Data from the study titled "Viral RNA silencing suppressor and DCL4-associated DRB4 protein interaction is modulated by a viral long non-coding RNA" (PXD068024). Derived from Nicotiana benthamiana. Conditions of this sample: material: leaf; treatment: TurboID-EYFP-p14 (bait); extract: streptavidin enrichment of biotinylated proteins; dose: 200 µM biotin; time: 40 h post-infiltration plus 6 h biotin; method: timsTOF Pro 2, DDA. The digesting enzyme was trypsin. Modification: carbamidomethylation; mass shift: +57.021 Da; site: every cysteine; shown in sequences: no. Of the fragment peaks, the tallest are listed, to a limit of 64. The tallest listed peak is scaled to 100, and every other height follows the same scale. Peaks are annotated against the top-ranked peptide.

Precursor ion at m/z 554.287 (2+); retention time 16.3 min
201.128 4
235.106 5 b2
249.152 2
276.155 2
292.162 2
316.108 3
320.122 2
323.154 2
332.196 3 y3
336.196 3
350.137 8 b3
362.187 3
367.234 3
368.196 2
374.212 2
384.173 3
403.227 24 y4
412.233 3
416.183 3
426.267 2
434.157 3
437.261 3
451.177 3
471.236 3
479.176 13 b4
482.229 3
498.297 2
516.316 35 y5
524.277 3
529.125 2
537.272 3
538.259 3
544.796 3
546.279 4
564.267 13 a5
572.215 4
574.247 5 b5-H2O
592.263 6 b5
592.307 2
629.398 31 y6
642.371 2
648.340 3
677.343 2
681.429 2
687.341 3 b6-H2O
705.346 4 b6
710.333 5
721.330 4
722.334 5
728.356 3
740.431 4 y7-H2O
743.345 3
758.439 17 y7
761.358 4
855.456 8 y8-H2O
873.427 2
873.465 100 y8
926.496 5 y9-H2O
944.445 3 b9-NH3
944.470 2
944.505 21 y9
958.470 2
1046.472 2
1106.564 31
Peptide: YADELIANAK
Probability: 99%
Mods: none; Elemental formula: C49H78N12O17; Explained intensity: 66%; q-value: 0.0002; Order not fixed by the main ion series: N8-K10